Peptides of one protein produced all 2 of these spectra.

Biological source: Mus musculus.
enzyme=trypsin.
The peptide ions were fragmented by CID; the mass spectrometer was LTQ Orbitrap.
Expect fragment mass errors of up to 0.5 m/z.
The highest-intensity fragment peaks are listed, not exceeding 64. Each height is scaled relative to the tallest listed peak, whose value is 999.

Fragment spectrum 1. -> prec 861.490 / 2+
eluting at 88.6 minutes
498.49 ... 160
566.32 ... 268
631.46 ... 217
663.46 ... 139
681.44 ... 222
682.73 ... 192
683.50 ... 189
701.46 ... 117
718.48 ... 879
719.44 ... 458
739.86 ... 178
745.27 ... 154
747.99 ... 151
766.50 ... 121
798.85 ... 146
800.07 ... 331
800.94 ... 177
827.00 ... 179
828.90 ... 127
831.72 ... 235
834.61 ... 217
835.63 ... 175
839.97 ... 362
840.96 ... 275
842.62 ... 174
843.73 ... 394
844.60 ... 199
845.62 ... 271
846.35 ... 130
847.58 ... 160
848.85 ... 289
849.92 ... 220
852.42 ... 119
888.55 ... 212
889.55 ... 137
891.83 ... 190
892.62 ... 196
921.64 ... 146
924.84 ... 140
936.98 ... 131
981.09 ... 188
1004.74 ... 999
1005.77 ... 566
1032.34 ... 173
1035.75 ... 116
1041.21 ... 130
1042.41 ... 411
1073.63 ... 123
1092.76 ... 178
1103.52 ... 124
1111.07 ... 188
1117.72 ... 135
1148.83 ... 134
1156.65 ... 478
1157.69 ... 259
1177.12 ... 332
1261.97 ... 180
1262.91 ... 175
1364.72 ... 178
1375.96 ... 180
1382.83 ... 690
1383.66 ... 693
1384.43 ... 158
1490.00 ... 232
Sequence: LLLPEDPLISGLLNSQ (prob. 0.99)
Fragment annotation: y6 = 631.46; y7 = 718.48; y11 = 1156.65; y13 = 1382.83; b5 = 566.32; b6 = 681.44; b9 = 1004.74; b11 = 1148.83; b12 = 1261.97; y7-NH3 = 701.46; b6-H2O = 663.46; b10-H2O = 1073.63; y7 13C = 719.44; b9 13C = 1005.77; y11 13C = 1157.69; b12 13C = 1262.91; y13 13C = 1383.66

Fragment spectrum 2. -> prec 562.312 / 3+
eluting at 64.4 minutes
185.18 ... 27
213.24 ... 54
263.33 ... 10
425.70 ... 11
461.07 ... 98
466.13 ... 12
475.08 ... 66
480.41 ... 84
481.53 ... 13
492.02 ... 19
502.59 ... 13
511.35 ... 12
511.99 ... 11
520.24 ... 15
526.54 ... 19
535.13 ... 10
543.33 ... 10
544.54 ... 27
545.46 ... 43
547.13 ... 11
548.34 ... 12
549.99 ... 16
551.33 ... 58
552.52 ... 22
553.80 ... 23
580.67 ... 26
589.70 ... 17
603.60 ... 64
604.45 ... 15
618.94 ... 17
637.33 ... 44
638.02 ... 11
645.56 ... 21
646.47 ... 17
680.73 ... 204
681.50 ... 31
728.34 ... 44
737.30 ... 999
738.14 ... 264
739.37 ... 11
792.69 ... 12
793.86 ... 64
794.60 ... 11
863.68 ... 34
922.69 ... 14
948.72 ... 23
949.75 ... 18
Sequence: VLLSLEHGVWAPNLH (prob. 0.99)
Fragment annotation: y4 = 480.41; y5 = 551.33; y10 2+ = 580.67; y12 2+ = 680.73; y14 2+ = 793.86; b2 = 213.24; b9 = 948.72; b9 2+ = 475.08; b11 2+ = 603.60; a2 = 185.18; y6 or y13 2+ = 737.30; y4 13C = 481.53; y5 13C = 552.52; b9 13C = 949.75

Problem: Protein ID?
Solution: Fatty acid synthase (Fasn, P19096).